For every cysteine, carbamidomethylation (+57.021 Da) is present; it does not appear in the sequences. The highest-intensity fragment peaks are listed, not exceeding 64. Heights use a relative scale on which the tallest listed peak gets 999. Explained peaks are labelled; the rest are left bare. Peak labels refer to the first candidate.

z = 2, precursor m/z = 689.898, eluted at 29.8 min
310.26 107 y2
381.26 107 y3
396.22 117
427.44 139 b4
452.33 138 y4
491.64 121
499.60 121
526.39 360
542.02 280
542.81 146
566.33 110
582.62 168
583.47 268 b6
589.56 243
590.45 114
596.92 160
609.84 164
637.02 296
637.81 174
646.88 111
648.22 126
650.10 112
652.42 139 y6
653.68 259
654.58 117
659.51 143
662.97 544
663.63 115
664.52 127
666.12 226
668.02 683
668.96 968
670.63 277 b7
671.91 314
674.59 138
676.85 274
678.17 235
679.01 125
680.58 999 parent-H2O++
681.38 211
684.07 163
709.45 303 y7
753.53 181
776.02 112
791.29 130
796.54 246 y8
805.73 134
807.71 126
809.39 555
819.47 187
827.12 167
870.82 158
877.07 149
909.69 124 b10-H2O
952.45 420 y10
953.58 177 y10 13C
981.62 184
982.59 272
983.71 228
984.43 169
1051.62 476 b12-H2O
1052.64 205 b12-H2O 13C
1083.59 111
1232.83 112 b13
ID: TVILGVSGSIAAYK - almost certain, 99%
Calculated mass: 1377.7868 Da
Intensity explained: 29%
Bonds covered: 8 of 13

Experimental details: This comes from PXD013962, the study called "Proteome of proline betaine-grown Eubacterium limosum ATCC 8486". The origin of the sample is Eubacterium limosum. For digestion, trypsin was used. The instrument was Orbitrap Fusion. Expect fragment mass errors of up to 0.5 m/z.